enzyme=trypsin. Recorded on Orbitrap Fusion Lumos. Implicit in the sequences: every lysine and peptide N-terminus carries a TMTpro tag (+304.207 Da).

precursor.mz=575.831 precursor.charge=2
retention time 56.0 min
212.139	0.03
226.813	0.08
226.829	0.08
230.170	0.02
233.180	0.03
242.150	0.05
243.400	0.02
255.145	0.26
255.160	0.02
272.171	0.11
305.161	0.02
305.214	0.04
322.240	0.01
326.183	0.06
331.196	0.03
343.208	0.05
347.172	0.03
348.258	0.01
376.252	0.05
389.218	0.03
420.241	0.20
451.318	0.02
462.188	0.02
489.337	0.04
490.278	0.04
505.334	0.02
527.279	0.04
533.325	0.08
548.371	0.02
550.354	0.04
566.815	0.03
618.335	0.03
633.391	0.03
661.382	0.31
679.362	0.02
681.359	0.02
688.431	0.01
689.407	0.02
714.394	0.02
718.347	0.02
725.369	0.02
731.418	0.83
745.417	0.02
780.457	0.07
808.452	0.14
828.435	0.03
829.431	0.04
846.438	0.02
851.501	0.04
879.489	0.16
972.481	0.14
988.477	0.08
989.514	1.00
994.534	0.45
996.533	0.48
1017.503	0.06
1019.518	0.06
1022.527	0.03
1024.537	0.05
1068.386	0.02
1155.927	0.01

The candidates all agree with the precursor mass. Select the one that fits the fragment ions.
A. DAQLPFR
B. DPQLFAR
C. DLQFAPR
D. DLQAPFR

C, namely DLQFAPR. b and y ions matched: 2 for A, 2 for B, 10 for C and 6 for D.

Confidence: 0.99
Peaks accounted for:
ion	m/z
y2	272.171
y3	343.208
y4	490.278
y5	618.335
y6	731.418
b1	420.241
b2	533.325
b3	661.382
b4	808.452
b5	879.489
y2-NH3	255.145
y3-NH3	326.183
y6-NH3	714.394
a2	505.334
a3	633.391
a4	780.457
internal LQ	242.150
internal QFA	347.172
internal LQF	389.218
tag ion	305.214